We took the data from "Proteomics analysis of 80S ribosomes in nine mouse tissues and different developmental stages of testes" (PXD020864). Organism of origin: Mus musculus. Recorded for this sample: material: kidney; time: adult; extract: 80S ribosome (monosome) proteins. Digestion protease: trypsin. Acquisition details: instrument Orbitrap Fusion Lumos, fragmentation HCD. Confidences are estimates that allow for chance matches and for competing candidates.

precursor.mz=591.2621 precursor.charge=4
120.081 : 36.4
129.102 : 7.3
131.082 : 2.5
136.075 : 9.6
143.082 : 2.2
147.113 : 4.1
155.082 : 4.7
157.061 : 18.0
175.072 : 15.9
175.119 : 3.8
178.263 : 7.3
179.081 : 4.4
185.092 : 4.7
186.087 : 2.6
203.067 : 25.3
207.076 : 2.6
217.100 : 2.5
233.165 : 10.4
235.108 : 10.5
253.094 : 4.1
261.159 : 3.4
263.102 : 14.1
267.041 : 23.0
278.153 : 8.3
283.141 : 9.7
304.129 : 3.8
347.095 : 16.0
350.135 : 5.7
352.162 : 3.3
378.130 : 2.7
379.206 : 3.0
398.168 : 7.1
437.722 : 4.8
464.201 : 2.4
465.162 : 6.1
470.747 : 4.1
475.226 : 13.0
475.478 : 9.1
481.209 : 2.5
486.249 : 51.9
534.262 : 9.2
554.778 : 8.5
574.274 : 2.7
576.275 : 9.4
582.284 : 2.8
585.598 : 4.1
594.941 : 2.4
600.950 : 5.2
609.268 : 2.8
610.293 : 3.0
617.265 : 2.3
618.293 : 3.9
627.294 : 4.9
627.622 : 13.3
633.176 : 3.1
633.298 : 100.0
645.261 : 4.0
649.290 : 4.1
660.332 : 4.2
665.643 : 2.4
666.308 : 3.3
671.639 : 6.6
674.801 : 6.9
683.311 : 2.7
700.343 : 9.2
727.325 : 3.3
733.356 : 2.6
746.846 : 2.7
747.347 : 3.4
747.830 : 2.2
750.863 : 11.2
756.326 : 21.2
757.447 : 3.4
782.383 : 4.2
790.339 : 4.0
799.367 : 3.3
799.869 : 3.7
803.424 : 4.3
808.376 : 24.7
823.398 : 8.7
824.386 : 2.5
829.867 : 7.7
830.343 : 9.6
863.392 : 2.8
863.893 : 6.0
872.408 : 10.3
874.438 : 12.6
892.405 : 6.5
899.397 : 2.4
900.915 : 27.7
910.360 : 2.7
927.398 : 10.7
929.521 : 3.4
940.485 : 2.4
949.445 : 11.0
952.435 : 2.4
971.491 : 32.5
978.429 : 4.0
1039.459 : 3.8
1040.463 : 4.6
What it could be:
1. SDFDPGQDTYQHPPKDSSGQR (prob. 99%)
Elemental formula: C99H144N30O38; Calculated mass: 2361.0258 Da; Share of listed intensity explained: 59%; Cleavages seen: 14 of 20; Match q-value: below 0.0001; Taxon: Mus musculus; Neutral mass: 2361.019 Da
Explained peaks: y1 = 175.119; y5 = 534.262; y6 = 649.290; y8 = 874.438; y8^2+ = 437.722; y9 = 971.491; y9^2+ = 486.249; y10^2+ = 554.778; y12^2+ = 700.343; y13^2+ = 750.863; y14^2+ = 808.376; y15^2+ = 872.408; y16^2+ = 900.915; y16^3+ = 600.950; y17^2+ = 949.445; y17^3+ = 633.298; y18^3+ = 671.639; b2 = 203.067; b3 = 350.135; b4 = 465.162; y11-NH3^2+ = 610.293; y14-H2O^2+ = 799.367; y14-NH3^2+ = 799.869; y15-NH3^2+ = 863.893; y16-NH3^2+ = 892.405; a2 = 175.072; int PG = 155.082; int GQ = 186.087; int DF-CO = 235.108; int DF = 263.102; int PGQ = 283.141; int DFD = 378.130; int DPGQ = 398.168; immonium F = 120.081; immonium Y = 136.075